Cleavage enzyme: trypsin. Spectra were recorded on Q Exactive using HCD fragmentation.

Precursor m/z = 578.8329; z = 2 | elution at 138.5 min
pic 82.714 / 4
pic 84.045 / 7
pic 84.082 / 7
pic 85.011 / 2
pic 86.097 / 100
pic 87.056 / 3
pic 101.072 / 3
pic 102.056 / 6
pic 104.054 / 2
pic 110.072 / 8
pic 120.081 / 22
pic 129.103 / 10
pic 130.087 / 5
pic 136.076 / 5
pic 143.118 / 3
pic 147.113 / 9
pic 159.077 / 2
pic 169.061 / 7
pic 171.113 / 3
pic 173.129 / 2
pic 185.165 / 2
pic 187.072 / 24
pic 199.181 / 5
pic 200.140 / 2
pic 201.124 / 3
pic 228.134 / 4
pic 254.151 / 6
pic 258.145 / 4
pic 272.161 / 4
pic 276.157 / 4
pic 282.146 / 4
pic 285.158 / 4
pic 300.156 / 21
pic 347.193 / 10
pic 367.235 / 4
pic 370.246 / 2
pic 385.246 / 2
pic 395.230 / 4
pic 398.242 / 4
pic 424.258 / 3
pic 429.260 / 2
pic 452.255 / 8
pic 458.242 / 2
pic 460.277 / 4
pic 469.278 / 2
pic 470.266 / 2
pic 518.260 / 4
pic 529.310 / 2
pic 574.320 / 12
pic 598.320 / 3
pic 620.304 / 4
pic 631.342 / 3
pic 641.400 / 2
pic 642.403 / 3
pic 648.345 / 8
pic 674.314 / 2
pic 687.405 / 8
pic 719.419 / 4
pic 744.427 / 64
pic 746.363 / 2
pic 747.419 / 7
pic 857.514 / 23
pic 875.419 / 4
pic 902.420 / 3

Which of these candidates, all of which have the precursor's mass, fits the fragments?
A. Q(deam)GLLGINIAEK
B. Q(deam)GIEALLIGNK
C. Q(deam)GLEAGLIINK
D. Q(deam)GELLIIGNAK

Choice A (Q(deam)GLLGINIAEK).

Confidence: very strong
Explained peaks:
  86.097 Imm-L/I
  744.427 y7
  187.072 b2
  857.514 y8
  300.156 b3
  574.320 y5
  129.103 y1-H2O
  347.193 y3
  147.113 y1
  452.255 b5-H2O
  687.405 y6
  169.061 b2-H2O
  84.045 Imm-E-H2O
  84.082 Imm-K-NH3
  102.056 a1
  130.087 y1-NH3
  285.158 GIN internal
  276.157 y2
  258.145 y2-H2O
  398.242 LGIN internal
  282.146 b3-H2O
  228.134 IN internal
  460.277 y4
  272.161 a3
  395.230 b4-H2O
  171.113 GL internal
  87.056 Imm-N
  143.118 GL-CO internal
  200.140 IN-CO internal
  159.077 a2
  429.260 y8 2+
  470.266 b5